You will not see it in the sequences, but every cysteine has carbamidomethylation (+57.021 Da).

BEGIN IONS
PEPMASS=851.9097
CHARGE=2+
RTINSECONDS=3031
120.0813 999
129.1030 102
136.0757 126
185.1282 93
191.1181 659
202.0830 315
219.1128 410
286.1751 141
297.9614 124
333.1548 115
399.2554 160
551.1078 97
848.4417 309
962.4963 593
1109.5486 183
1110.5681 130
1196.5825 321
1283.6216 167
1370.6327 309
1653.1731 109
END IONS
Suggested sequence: AFNSSSFNSNTFLTR(+10.01) - 99%
Mods: a heavy SILAC label on R15; Matched intensity: 87%; Cleavages seen: 10 of 14; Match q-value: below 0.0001
Peak identities:
120.0813,imm F
185.1282,y1
191.1181,a2
202.0830,NS internal
219.1128,b2
286.1751,y2
333.1548,b3
399.2554,y3
848.4417,y7
962.4963,y8
1109.5486,y9
1196.5825,y10
1283.6216,y11
1370.6327,y12

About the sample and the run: Conditions of this sample: organism: Homo sapiens; hepatitis C virus; strain: Huh7.5; material: cell lysate streptavidin pull-down; extract: biotinylated proteins, streptavidin enrichment, in-gel trypsin digest. Digest: trypsin. For these measurements the instrument was Q Exactive and fragmentation was done by HCD.